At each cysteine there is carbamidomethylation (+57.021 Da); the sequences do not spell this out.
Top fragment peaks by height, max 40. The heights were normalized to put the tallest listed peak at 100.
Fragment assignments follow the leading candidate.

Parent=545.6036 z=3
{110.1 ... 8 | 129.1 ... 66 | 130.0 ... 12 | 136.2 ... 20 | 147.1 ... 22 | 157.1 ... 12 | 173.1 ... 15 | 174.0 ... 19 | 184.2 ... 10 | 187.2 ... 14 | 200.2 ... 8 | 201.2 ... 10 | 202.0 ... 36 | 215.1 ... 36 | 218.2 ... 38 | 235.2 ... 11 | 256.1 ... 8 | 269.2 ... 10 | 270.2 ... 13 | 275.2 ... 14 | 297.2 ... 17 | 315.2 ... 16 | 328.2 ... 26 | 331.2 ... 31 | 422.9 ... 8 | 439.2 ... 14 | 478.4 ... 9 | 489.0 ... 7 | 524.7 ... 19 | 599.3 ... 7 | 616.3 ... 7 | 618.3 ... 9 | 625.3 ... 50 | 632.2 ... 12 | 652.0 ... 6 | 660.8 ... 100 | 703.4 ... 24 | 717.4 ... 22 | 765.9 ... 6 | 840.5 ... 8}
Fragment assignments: imm H at 110.1; y1-H2O at 129.1; imm Y at 136.2; y1 at 147.1; a2 at 174.0; b2 at 202.0; y7(3+) at 235.2; y2 at 275.2; b3-H2O at 297.2; b3 at 315.2; y9(2+) at 478.4; y11-H2O(2+) at 616.3; y11(2+) at 625.3; y6 at 632.2; y12-H2O(2+) at 652.0; y12(2+) at 660.8; y7 at 703.4; y13(2+) at 717.4; y8 at 840.5
Ranked matches: {"NSIAYMDHASGNVKK": "99%"}
Modified residues: none; Chemical formula: C69H111N21O23S; Calculated monoisotopic mass: 1633.7882 Da; Share of listed intensity explained: 60%; Backbone bonds with an ion: 9 of 14; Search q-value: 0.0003

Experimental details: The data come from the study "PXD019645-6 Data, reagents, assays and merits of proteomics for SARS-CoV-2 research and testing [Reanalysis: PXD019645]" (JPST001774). The data also support Vero E6 genome annotation and spectral libraries for DIA and PRM assays of viral proteins. Cleavage enzyme: trypsin. Data were collected on Orbitrap Fusion Lumos. Fragment tolerance: 0.5 m/z.